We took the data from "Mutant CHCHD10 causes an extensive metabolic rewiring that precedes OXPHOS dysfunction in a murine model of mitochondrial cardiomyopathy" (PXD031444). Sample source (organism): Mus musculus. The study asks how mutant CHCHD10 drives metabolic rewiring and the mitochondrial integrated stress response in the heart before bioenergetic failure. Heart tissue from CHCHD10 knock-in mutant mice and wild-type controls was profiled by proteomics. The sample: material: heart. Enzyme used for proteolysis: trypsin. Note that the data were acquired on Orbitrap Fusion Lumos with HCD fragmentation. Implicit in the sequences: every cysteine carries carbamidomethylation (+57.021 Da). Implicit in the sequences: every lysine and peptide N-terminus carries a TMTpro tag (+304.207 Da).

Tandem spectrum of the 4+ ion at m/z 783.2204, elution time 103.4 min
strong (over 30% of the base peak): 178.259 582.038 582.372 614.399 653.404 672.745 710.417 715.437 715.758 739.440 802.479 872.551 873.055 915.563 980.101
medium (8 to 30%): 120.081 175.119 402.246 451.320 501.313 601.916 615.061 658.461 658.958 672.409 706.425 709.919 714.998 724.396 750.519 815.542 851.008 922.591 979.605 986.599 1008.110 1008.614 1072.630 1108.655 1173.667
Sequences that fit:
- RKPLVIIAEDVDGEALSTLVLNR	almost certain
Molecular formula: C127[13C]14H243N33[15N]4O41; Bonds covered: 15 of 22; Protein match: 60 kDa heat shock protein, mitochondrial (Hspd1, P63038); Location: 268-290
Fragment matches: 175.119: y1, 402.246: y3, 501.313: y4, 614.399: y5, 802.479: y7, 915.563: y8, 986.599: y9, 601.916: b5^2+, 658.461: b6^2+, 714.998: b7^2+, 750.519: b8^2+, 872.551: b10^2+, 582.038: b10^3+, 615.061: b11^3+, 979.605: b12^2+, 653.404: b12^3+, 1008.110: b13^2+, 672.409: b13^3+, 1072.630: b14^2+, 582.372: b10^3+ isotope, 658.958: b6^2+ isotope, 672.745: b13^3+ isotope, 873.055: b10^2+ isotope, 980.101: b12^2+ isotope, 1008.614: b13^2+ isotope